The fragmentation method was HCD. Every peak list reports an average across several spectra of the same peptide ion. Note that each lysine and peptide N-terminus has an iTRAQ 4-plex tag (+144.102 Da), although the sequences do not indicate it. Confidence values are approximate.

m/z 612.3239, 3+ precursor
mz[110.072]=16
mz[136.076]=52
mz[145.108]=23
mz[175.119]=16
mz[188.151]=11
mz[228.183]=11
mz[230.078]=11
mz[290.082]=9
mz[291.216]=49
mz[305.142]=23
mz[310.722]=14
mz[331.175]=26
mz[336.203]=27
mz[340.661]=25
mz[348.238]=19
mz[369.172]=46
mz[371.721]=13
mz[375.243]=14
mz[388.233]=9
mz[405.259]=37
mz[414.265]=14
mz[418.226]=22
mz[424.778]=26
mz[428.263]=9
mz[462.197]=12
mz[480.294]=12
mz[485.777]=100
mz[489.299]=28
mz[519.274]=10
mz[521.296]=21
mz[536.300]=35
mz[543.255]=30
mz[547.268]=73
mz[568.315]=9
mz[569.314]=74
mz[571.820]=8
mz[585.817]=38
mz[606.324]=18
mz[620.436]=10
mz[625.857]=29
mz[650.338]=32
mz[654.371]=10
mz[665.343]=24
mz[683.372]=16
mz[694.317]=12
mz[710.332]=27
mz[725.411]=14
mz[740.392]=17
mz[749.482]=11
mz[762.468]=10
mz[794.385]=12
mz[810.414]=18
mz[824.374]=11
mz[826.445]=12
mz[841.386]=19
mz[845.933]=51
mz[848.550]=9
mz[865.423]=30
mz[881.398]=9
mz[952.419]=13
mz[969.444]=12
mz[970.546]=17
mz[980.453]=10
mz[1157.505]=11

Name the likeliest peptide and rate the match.
AAIRDAIDAEEMNK (confidence 99%)

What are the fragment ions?
b8^2 (485.777), y8^2 (547.268), y1 (291.216), b10^2 (585.817), y2 (405.259), y3 (536.300), b11^2 (650.338), y6 (865.423), b5^2 (336.203), y4 (665.343), intact tag (145.108), b9^2 (521.296), y13^2 (810.414), prec-H2O^3 (606.324), b8 (970.546), b6-NH3 (725.411), b6^2 (371.721), y5 (794.385), a1 (188.151), b5-NH3 (654.371), y3-NH3 (519.274), y7 (980.453), b7^2 (428.263), y2-NH3 (388.233)